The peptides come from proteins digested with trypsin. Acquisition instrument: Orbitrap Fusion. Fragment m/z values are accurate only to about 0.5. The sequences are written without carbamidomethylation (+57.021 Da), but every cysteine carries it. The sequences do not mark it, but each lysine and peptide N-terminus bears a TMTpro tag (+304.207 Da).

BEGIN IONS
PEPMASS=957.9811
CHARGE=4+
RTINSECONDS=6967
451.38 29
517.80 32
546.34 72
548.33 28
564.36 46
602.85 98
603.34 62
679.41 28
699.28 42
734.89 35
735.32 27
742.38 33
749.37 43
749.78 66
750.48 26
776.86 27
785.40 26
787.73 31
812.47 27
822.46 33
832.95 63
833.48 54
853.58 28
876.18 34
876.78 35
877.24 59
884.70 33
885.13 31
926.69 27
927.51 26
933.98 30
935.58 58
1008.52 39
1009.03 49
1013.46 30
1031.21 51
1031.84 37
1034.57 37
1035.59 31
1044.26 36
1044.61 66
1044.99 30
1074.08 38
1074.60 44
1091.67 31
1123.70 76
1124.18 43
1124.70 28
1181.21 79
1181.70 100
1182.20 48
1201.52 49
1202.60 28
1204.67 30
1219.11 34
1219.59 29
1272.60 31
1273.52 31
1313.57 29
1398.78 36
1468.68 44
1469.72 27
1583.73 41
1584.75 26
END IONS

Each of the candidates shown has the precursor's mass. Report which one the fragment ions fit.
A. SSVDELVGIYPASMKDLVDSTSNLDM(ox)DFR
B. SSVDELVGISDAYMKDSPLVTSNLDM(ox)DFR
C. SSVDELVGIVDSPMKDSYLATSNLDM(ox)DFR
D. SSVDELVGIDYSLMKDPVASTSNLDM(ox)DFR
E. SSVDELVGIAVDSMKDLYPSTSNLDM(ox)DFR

Final answer: D, SSVDELVGIDYSLMKDPVASTSNLDM(ox)DFR. b and y ions that find a matching peak: 12 for A, 11 for B, 11 for C, 20 for D and 13 for E.

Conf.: almost certain, 99%
Peaks accounted for:
a2: 451.38
y5: 699.28
y13++: 734.89
b12++: 785.40
y6: 812.47
b5: 822.46
b6: 935.58
y15++: 1008.52
y8: 1013.46
b7: 1034.57
b7 M+1: 1035.59
y16++: 1074.08
b8: 1091.67
b15++: 1123.70
b16++: 1181.21
y10: 1201.52
y10 M+1: 1202.60
b9: 1204.67
y11: 1272.60
y11 M+1: 1273.52
y20++: 1313.57
y13: 1468.68
y13 M+1: 1469.72
y14: 1583.73
y14 M+1: 1584.75